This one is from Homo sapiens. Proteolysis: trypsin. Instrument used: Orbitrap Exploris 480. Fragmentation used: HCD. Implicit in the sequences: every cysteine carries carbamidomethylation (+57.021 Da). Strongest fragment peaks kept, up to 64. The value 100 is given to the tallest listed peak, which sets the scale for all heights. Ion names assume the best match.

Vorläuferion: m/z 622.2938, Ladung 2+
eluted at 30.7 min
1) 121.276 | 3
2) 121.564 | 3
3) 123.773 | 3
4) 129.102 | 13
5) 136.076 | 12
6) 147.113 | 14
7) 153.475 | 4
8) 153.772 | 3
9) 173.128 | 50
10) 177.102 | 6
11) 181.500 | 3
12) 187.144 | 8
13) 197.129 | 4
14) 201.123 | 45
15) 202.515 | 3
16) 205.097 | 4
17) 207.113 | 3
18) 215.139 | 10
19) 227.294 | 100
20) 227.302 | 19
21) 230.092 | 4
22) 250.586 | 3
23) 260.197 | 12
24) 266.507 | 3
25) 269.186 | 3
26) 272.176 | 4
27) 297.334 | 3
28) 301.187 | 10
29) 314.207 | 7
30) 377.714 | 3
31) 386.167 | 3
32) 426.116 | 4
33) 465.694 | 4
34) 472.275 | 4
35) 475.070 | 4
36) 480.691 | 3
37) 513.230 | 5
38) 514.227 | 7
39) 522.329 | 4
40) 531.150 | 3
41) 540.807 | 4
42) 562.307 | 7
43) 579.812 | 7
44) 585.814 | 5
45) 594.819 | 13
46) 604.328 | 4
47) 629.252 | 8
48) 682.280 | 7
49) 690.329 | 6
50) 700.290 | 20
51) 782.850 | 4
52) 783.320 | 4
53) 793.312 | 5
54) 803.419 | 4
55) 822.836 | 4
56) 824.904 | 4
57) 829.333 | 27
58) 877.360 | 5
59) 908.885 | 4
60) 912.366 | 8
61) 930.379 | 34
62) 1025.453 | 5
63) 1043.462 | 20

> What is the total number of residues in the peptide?
12 residues in total.

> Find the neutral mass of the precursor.
Using (m/z − 1.00728) × 2, the mass is 1242.573 Da.

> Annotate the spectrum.
y3 +HTE 386.167
y5 +AG 514.227
y6 +D 629.252
y7 +A 700.290
y8 +E 829.333
y9 +T 930.379
y9 2+ 465.694
y10 +L 1043.462
b2 +SL 201.123
b3 +L 314.207
y7-H2O 682.280
y9-H2O 912.366
y10-H2O 1025.453
y10-H2O 2+ 513.230
a2 173.128
LT-CO internal 187.144
LT-H2O internal 197.129
LT internal 215.139

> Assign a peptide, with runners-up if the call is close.
SLLTEADAGHTE (99%)

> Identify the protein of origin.
Myoferlin (MYOF, Q9NZM1), residues 918 to 929.

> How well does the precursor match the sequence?
m/z (calc) = 622.2937; error = +0.2 ppm.

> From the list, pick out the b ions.
b2 and b3.

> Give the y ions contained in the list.
y3, y5, y6, y7, y8, y9 and y10.